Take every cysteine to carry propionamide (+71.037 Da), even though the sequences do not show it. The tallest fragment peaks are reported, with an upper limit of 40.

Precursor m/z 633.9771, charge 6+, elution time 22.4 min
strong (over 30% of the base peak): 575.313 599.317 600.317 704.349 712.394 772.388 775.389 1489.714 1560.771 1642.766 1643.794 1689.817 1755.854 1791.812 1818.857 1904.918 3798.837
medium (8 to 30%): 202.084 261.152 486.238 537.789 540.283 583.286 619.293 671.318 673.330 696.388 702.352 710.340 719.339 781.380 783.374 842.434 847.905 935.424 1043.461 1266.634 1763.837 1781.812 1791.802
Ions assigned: b2 at 202.084, y4 at 540.283, b11^2 at 619.293, y5 at 671.318, y16^3 at 673.330, y17^3 at 702.352, b13-H2O^2 at 710.340, b13^2 at 719.339, y6 at 772.388, b14^2 at 783.374, b15^2 at 847.905, y7 at 935.424, y26^3 at 1043.461, b16-H2O at 1763.837, b16 at 1781.812, y14 at 1791.812, y15 at 1904.918
Possible sequences:
  SNIDKLEGDHQLSQESLIFDNKHTNYTMEHVR	90%
Mods: none | Monoisotopic mass: 3797.8068 Da | Precursor mass error: +3.2 ppm | Backbone bonds with an ion: 13 of 31 | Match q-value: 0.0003 | Measured neutral mass: 3797.819 Da
Another precursor seems to contribute: KVQNELEEAEERADIAESQVNK, charge 4, m/z 633.07; its peaks: y2 at 261.152, y5 at 575.313, y6 at 704.349, b6 at 712.394, y7 at 775.389

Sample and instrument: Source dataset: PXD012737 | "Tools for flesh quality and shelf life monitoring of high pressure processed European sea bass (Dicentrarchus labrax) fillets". Derived from Dicentrarchus labrax. Protease used: trypsin. Instrument of acquisition: TripleTOF 5600.